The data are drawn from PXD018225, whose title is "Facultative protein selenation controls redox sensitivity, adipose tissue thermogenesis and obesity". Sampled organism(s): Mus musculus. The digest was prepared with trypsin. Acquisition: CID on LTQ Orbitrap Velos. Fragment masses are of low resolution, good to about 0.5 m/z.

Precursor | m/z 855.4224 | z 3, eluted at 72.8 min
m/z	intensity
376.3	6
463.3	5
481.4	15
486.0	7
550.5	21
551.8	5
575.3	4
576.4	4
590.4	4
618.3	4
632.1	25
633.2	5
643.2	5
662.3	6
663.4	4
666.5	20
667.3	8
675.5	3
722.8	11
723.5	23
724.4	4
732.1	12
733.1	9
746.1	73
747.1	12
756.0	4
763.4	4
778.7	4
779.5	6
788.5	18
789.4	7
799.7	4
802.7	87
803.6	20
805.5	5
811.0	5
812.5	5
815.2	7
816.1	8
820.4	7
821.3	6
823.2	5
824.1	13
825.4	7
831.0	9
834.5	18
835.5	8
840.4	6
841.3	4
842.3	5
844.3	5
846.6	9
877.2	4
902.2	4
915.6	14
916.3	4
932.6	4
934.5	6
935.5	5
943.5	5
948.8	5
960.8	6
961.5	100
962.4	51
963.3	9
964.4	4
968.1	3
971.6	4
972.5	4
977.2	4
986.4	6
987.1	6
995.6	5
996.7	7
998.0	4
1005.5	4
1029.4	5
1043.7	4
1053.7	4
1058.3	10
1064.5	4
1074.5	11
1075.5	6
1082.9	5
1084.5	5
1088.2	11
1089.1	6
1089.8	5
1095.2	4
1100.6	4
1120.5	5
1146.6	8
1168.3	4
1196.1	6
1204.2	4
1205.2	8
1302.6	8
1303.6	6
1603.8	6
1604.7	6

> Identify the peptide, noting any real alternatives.
#1 (tmt)-LHYPMVEYC(nem)IPTTSGEDVR: 99%

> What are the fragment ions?
y9 2+ (481.4); b7 2+ (550.5); y5 (575.3); b8 2+ (632.1); y6 (662.3); b9 2+ (746.1); y7 (763.4); b10 2+ (802.7); y9 or y16 2+ (961.5); b14 2+ (995.6); y10 (1074.5); y10 isotope (1075.5); y11 (1302.6); y11 isotope (1303.6); b10 (1603.8); b10 isotope (1604.7)

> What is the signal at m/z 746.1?
The peak at m/z 746.1 is b9 2+: the first 9 residues (LHYPMVEYC), charge 2+.

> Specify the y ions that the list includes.
y5, y6, y7, y9, y10 and y11.

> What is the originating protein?
Utrophin (Utrn, E9Q6R7), residues 3107 to 3125.